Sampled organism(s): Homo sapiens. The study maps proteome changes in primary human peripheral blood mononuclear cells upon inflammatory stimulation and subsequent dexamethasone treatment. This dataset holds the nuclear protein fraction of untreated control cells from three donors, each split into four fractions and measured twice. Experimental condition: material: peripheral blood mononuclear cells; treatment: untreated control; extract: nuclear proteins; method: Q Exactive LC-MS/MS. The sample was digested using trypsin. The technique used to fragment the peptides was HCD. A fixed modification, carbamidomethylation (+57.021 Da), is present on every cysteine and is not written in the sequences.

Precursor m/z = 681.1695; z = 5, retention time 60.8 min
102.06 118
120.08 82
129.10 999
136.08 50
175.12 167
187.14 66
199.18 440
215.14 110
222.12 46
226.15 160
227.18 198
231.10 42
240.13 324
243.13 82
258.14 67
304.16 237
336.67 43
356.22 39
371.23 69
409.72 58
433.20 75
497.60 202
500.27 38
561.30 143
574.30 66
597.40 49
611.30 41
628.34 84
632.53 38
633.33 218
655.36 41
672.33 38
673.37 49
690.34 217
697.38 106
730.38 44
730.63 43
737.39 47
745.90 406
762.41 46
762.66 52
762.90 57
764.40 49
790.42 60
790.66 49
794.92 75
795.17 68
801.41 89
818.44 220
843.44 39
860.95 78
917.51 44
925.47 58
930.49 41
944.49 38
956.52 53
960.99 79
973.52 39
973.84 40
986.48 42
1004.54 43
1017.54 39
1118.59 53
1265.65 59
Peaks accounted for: 199.18 a2; 745.90 y12²⁺; 240.13 int EK-H2O; 304.16 y2; 818.44 y6; 633.33 y10²⁺; 690.34 y5; 497.60 y12³⁺; 227.18 b2; 175.12 y1; 226.15 int PK; 561.30 y4; 102.06 E immonium; 215.14 int LE-CO; 697.38 y11²⁺; 801.41 y6-NH3; 120.08 F immonium; 243.13 int LE; 960.99 y16²⁺; 860.95 y14²⁺; 433.20 y3; 371.23 int LEK; 258.14 int EK; 574.30 y14³⁺; 1265.65 y10; 925.47 y15²⁺; 409.72 y6²⁺; 1118.59 y9; 956.52 b16²⁺; 764.40 y19³⁺; 597.40 b5; 737.39 y12-NH3²⁺; 917.51 y7; 336.67 y5-H2O²⁺; 1004.54 y8; 231.10 int ET; 1017.54 y17²⁺; 356.22 b3; 500.27 int EKIE; 672.33 y5-H2O
Assignment: LLEKIEEKQKELAETEPKFNSVKEKEER - 99%
Modifications: none; Elemental formula: C149H249N39O51; Monoisotopic mass: 3400.8090 Da; Precursor mass error: +0.6 ppm; Intensity explained: 69%; Bond coverage: 20 of 27; Protein: Structural maintenance of chromosomes protein 3 (SMC3, Q9UQE7); Protein positions: 333-360; Protein's organism: Homo sapiens; Precursor neutral mass: 3400.811 Da